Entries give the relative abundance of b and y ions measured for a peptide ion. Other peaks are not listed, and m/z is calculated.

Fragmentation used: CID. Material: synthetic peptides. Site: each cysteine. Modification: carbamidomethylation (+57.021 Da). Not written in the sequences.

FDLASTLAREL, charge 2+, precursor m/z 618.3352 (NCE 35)
261.145, 9 = y2
263.103, 8 = b2
301.187, 1 = y5(2+)
376.187, 24 = b3
417.246, 38 = y3
430.745, 5 = y8(2+)
447.224, 29 = b4
487.287, 25 = y9(2+)
488.283, 88 = y4
534.256, 18 = b5
544.801, 13 = y10(2+)
552.788, 100 = b10(2+)
601.367, 49 = y5
635.304, 7 = b6
702.414, 31 = y6
748.388, 31 = b7
789.446, 77 = y7
819.425, 15 = b8
860.484, 36 = y8
973.568, 18 = y9
975.526, 46 = b9
1088.595, 2 = y10
1104.568, 20 = b10

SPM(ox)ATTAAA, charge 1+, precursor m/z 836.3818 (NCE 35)
332.127, 2 = b3
403.165, 9 = b4
504.212, 16 = b5
605.260, 12 = b6
652.297, 5 = y7
676.297, 58 = b7
747.334, 100 = b8

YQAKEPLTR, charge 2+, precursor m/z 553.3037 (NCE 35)
175.119, 5 = y1
276.167, 4 = y2
292.129, 38 = b2
310.656, 2 = b5(2+)
363.166, 18 = b3
372.224, 3 = y6(2+)
407.743, 8 = y7(2+)
466.248, 2 = b8(2+)
471.772, 7 = y8(2+)
486.303, 54 = y4
491.261, 7 = b4
615.346, 39 = y5
620.304, 21 = b5
743.441, 32 = y6
814.478, 100 = y7
830.441, 3 = b7
931.488, 3 = b8

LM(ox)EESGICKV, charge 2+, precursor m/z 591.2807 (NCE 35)
246.181, 13 = y2
261.127, 17 = b2
288.662, 19 = y5(2+)
390.169, 11 = b3
406.212, 46 = y3
461.221, 1 = y8(2+)
519.296, 24 = y4
532.741, 8 = b9(2+)
534.739, 23 = y9(2+)
576.317, 15 = y5
606.244, 4 = b5
663.349, 36 = y6
776.349, 29 = b7
792.392, 22 = y7
921.435, 100 = y8
936.380, 36 = b8
1064.475, 3 = b9
1068.470, 4 = y9

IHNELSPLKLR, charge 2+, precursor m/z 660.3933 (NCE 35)
251.150, 31 = b2
288.203, 7 = y2
304.164, 7 = b5(2+)
313.721, 1 = y5(2+)
347.680, 4 = b6(2+)
357.237, 4 = y6(2+)
365.193, 8 = b3
413.779, 2 = y7(2+)
416.298, 6 = y3
478.300, 2 = y8(2+)
494.236, 17 = b4
529.382, 7 = y4
535.322, 29 = y9(2+)
573.338, 6 = b10(2+)
603.851, 83 = y10(2+)
607.320, 27 = b5
626.435, 31 = y5
694.352, 11 = b6
713.467, 40 = y6
791.405, 2 = b7
826.551, 34 = y7
904.489, 4 = b8
955.594, 22 = y8
1032.584, 6 = b9
1069.636, 100 = y9
1145.668, 6 = b10

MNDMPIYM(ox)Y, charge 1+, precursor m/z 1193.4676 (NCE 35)
361.118, 1 = b3
492.158, 10 = b4
702.295, 100 = b6
833.357, 9 = y6
865.358, 11 = b7
948.384, 9 = y7
1012.394, 16 = b8

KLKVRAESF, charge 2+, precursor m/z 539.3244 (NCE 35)
166.086, 3 = y1
242.186, 11 = b2
253.118, 7 = y2
370.281, 5 = b3
413.269, 33 = b7(2+)
418.735, 24 = y7(2+)
453.198, 1 = y4
456.785, 33 = b8(2+)
469.350, 3 = b4
475.277, 41 = y8(2+)
609.299, 21 = y5
625.451, 5 = b5
696.488, 2 = b6
708.367, 49 = y6
825.531, 7 = b7
836.462, 100 = y7
912.562, 2 = b8
949.547, 61 = y8

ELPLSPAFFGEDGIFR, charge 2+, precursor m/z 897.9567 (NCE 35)
322.187, 3 = y2
435.271, 1 = y3
453.271, 1 = b4
492.293, 4 = y4
540.303, 9 = b5
607.320, 3 = y5
628.309, 7 = y11(2+)
671.825, 7 = y12(2+)
736.362, 1 = y6
776.893, 100 = y14(2+)
793.384, 16 = y7
855.461, 4 = b8
940.452, 15 = y8
1002.529, 5 = b9
1087.521, 8 = y9
1158.558, 3 = y10
1255.611, 69 = y11
1342.643, 16 = y12
1455.727, 1 = y13
1552.779, 3 = y14